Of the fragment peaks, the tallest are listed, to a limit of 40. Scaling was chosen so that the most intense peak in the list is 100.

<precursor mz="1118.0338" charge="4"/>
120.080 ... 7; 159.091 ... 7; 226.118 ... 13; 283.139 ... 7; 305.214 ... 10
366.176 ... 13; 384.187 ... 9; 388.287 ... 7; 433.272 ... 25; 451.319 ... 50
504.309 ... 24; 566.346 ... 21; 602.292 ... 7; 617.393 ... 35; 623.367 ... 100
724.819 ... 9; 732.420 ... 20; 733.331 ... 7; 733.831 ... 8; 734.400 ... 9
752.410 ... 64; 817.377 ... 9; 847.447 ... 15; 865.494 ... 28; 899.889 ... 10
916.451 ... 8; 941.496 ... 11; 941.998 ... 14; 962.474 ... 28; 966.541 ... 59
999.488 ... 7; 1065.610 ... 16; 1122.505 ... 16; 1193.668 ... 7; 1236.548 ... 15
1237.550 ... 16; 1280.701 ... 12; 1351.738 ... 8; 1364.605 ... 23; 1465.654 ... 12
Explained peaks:
451.319,y1 +K(tmtpro)
566.346,y2 +D
623.367,y3 +G
752.410,y4 +E
865.494,y5 +L
966.541,y6 +T
1065.610,y7 +V
1193.668,y8 +Q
1280.701,y9 +S
1351.738,y10 +A
941.496,y15^2
433.272,b1 +(tmtpro)-Q
504.309,b2 +A
617.393,b3 +I
732.420,b4 +D
847.447,b5 +D
962.474,b6 +D
1122.505,b7 +C(cam)
1236.548,b8 +N
1364.605,b9 +Q
1465.654,b10 +T
734.400,y4-18
226.118,int PQ
283.139,int PQG
384.187,int PQGT
602.292,int PQGTFA
120.080,imm(F)
159.091,imm(W)
305.214,whole tag
941.998,y15^2 13C
1237.550,b8 13C
Leading candidate: (tmtpro)-QAIDDDC(cam)NQTGQM(ox)TAGFLDWPQGTFASQVTLEGDK(tmtpro)
Reliability: firm, 99%
Mods: a TMTpro tag on the N-terminus, carbamidomethylation on C7, oxidation on M13 and a TMTpro tag on K35 | Matched intensity: 90% | Backbone bonds with an ion: 21 of 34 | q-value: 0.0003 | Source protein: Electron transfer flavoprotein subunit beta (ETFB, P38117) | Protein positions: 125-159 | Observed mass: 4468.106 Da | Residues whose order the peaks leave open: G11-W20, P21-F25

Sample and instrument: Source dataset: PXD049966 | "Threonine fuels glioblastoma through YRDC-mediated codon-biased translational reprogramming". Material from Homo sapiens was analysed. Experimental condition: strain: GSC456; material: glioblastoma stem cells; health: glioblastoma; fraction: 04. The proteins were cleaved with trypsin. MS2 spectra: HCD, acquired on Orbitrap Fusion Lumos.